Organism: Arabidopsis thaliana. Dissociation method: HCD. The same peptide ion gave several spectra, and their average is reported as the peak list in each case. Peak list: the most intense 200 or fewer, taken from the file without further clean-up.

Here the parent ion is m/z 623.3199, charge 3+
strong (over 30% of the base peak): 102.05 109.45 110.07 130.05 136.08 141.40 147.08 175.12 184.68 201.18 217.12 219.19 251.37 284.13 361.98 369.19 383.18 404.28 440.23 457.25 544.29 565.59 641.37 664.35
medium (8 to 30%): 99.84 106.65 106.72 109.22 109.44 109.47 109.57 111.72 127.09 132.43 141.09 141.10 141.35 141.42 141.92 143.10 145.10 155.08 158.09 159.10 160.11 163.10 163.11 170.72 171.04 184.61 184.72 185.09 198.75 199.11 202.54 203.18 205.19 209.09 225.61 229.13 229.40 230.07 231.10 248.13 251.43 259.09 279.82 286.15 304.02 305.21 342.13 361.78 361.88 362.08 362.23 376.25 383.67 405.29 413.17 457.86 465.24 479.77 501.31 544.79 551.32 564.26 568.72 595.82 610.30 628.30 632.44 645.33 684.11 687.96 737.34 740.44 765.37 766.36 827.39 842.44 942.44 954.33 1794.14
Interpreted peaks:
175.12,y1 +R
457.25,y5
229.13,y5^2+
641.37,y7 +AL
740.44,y8 +V
362.23,b1 +(+304.21)-G
664.35,b5
942.44,b7 +YD
158.09,y1-NH3
440.23,y5-NH3
136.08,imm(Y)
305.21,tag ion
Rank 1: (+304.21)-GGSTGYDN(+0.98)AVALPAGGR - secure, 99%
PTMs: an iTRAQ 8-plex tag on the N-terminus and deamidation on N8
Monoisotopic mass: 1866.9379 Da
Intensity explained: 20%
Backbone bonds with an ion: 7 of 16
Residues the ladder does not order: G2-G5, Y6-D7, N8-A9, A11-L12, P13-G16